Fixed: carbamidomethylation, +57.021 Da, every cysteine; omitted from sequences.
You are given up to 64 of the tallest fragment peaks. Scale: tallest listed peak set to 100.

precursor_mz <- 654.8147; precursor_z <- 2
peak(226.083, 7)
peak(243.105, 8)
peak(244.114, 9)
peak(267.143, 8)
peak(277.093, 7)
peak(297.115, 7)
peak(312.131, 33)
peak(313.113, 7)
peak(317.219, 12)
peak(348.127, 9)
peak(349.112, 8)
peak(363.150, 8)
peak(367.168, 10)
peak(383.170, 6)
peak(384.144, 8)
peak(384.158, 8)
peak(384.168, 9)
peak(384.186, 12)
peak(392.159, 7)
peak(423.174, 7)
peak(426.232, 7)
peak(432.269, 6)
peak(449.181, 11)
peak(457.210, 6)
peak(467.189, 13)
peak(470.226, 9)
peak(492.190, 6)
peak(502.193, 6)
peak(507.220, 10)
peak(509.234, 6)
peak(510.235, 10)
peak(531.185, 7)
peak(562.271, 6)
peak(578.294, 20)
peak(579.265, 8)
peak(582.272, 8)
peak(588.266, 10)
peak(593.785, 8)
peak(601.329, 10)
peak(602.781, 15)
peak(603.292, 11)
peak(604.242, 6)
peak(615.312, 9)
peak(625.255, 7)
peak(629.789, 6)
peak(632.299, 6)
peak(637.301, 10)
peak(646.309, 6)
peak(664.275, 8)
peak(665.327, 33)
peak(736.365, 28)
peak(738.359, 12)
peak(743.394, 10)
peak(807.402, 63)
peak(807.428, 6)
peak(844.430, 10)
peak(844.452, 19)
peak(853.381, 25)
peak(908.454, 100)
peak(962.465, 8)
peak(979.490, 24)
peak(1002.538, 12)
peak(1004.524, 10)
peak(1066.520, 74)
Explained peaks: y3 = 317.219 | y5 = 578.294 | y6 = 665.327 | y7 = 736.365 | y8 = 807.402 | y9 = 908.454 | y10 = 979.490 | y11 = 1066.520 | b2 = 243.105 | y6-CH4SO = 601.329 | y9-CH4SO = 844.452 | y10-NH3 = 962.465 | b2-NH3 = 226.083 | b3-H2O = 312.131 | b3-NH3 = 313.113 | b4-H2O = 383.170 | b4-NH3 = 384.158 | precursor-NH3 2+ = 646.309
Leading candidate: NQSATAASM[Oxidation]NAVK
Certainty: 99%
Other candidates: none
Modified residues: oxidation on M9 | Formula: C51H89N17O21S | Precursor error: +0.7 ppm | Backbone bonds with an ion: 8 of 12 | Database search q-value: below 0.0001 | Protein: Flagellin FljK (fljK, P18913) | Species: Caulobacter vibrioides | Measured neutral mass: 1307.615 Da | Order taken from the database: N1-Q2, M9-N10, A11-K13

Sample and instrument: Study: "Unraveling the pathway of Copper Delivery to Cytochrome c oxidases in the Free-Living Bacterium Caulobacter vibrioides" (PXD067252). The biological source of the sample is Caulobacter vibrioides NA1000. Cleavage enzyme: trypsin. Acquisition was done on timsTOF Pro.